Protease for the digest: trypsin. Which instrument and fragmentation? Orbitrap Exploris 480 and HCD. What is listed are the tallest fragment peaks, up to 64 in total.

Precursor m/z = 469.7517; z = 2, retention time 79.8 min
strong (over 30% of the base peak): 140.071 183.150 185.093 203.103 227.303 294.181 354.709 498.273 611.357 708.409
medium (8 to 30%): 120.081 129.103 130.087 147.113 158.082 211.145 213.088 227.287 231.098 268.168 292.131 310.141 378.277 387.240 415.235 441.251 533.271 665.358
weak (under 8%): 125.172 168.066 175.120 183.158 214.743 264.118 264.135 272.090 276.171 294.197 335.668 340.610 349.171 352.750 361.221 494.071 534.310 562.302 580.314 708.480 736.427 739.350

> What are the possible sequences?
ETPLGFFK
How sure: firm
Also possible: n/a

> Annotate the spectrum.
  120.081 immonium F
  129.103 y1-H2O+
  130.087 y1-NH3+
  147.113 y1+
  183.150 internal PL-CO
  203.103 a2+
  211.145 internal PL
  213.088 b2-H2O+
  231.098 b2+
  268.168 internal PLG
  276.171 y2-H2O+
  294.181 y2+
  310.141 b3-H2O+
  354.709 y6++
  415.235 internal PLGF
  441.251 y3+
  498.273 y4+
  562.302 internal PLGFF
  611.357 y5+
  708.409 y6+

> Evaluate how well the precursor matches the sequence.
The mass error is -2.2 ppm, as the calculated m/z is 469.7527.

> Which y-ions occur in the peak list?
y1, y2, y3, y4, y5 and y6.